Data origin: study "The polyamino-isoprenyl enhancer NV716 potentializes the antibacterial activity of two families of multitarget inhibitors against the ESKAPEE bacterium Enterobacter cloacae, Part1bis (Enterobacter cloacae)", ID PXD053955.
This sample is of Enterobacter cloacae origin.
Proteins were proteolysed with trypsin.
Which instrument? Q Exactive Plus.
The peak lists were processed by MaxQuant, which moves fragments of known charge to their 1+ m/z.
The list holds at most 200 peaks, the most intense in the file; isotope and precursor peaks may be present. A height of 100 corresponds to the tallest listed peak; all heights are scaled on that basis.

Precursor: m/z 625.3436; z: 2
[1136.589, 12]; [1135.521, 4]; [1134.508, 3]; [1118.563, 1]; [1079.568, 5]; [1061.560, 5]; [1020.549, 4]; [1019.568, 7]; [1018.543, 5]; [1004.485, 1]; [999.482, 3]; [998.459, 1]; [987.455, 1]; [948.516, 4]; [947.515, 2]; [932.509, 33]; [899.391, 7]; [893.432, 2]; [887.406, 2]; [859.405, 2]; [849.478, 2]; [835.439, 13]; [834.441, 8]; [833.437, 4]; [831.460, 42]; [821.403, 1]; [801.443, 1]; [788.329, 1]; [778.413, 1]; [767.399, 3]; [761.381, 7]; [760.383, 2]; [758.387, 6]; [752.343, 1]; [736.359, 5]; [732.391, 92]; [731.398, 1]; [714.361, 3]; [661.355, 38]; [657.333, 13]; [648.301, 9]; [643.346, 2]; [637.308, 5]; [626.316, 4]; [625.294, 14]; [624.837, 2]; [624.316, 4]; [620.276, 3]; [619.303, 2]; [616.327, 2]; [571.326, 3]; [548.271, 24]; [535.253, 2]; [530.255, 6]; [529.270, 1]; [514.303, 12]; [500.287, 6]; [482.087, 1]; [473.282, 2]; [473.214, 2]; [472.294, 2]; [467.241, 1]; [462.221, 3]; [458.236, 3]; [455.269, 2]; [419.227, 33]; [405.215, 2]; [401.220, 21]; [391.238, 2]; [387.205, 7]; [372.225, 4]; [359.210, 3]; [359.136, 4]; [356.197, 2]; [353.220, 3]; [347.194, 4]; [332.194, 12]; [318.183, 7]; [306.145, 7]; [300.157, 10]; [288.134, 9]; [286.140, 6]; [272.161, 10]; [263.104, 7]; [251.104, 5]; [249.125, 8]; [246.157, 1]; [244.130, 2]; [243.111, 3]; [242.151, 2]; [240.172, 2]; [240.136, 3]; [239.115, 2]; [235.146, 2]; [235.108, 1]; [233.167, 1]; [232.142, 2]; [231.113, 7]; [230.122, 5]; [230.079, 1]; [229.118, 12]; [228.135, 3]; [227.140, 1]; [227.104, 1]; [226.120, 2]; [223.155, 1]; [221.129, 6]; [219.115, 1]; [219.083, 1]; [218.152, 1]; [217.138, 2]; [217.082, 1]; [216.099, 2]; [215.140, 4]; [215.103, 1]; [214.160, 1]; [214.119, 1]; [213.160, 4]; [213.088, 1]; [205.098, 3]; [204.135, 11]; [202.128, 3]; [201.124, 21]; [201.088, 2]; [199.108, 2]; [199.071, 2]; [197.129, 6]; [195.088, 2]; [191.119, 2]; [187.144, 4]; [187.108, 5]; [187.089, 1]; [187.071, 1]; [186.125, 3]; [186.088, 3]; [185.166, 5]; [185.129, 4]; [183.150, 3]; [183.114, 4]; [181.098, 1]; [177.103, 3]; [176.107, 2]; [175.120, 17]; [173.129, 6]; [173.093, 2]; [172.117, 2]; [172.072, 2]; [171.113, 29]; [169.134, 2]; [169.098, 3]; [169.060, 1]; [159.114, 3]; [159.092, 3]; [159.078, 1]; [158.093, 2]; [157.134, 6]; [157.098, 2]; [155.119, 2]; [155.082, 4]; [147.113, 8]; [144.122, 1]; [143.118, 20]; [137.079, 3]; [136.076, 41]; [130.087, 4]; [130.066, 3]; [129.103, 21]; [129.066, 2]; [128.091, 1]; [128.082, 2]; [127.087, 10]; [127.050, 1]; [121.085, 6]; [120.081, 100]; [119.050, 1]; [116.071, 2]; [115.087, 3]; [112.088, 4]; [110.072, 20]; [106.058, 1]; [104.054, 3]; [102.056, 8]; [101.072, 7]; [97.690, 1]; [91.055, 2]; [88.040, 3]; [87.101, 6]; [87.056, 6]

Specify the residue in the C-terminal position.
K, lysine.

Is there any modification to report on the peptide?
No.

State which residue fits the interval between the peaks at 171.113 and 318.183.
The spacing of 147.070 matches phenylalanine (F), whose residue mass is 147.068.

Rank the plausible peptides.
LGFTVAIESGAGK
Confidence: 99%

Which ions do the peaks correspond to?
101.072 is int. GA-CO, 102.056 is imm E, 120.081 is imm F, 121.085 is imm F M+1, 129.066 is int. GA, 129.103 is y1-H2O, 130.087 is y1-NH3, 143.118 is a2, 144.122 is a2 M+1, 147.113 is y1, 157.134 is int. AI-CO, 171.113 is b2, 172.117 is b2 M+1, 173.129 is int. TV-CO, 177.103 is int. GF-CO, 183.114 is int. TV-H2O, 185.129 is int. AI, 186.088 is int. GAG, 186.125 is y2-H2O, 187.108 is y2-NH3, 199.071 is int. ES-H2O, 201.124 is int. TV, 202.128 is int. TV M+1, 204.135 is y2, 205.098 is int. GF, 216.099 is int. SGA, 217.082 is int. ES, 221.129 is int. FT-CO, 231.113 is int. FT-H2O, 249.125 is int. FT, 272.161 is int. TVA, 288.134 is int. GFT-H2O, 306.145 is int. GFT, 318.183 is b3, 332.194 is y4, 401.220 is b4-H2O, 405.215 is int. GFTV, 419.227 is b4, 458.236 is y10-NH3²⁺, 500.287 is b5-H2O, 530.255 is y6-H2O, 548.271 is y6, 571.326 is b6-H2O, 643.346 is y7-H2O, 661.355 is y7, 732.391 is y8, 831.460 is b8, 932.509 is y10, 1061.560 is y11-H2O, 1079.568 is y11, 1136.589 is y12

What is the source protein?
NAD(P) transhydrogenase subunit alpha (TUM16652_03220, A0ABD0BP16), residues 29 to 41 (not unique: other genes encoding it, 1).

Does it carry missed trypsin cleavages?
Missed sites: 0.

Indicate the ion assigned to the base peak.
m/z 120.081 is labelled imm F, which refers to the immonium ion of phenylalanine.